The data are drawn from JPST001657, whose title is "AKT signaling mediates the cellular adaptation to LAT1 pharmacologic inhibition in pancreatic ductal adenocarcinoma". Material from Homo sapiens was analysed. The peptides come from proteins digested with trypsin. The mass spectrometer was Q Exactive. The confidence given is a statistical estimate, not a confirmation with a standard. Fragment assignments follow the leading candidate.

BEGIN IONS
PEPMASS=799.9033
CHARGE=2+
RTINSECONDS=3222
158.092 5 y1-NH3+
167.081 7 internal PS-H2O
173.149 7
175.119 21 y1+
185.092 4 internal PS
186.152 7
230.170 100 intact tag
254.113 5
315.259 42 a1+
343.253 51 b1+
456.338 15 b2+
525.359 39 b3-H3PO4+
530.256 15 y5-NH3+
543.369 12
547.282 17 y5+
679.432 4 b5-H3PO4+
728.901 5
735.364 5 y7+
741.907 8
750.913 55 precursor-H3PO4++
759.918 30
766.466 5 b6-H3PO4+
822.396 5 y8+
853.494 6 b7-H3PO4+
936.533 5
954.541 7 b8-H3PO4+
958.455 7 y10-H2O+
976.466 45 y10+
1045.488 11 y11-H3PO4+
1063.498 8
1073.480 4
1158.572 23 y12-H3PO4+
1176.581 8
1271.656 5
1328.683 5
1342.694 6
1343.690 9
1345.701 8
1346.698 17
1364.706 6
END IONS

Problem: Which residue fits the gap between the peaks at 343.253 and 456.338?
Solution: Delta = 113.085; match: leucine or isoleucine (L/I) (residue mass 113.084).

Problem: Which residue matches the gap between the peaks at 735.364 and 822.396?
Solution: They sit 87.032 apart, and that matches serine (S) (residue mass 87.032).

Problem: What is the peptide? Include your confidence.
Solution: [TMT6plex]-IIS[Phospho]PGSSTPSSTR
Assignment confidence: 0.99

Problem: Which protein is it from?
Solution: Regulation of nuclear pre-mRNA domain-containing protein 2 (RPRD2, Q5VT52), residues 756 to 768.

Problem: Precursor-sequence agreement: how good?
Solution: Referenced to the computed m/z of 799.9031, the error is +0.3 ppm.

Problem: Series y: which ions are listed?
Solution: y1, y5, y7, y8 and y10.

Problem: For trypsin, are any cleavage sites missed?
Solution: Missed sites: 0.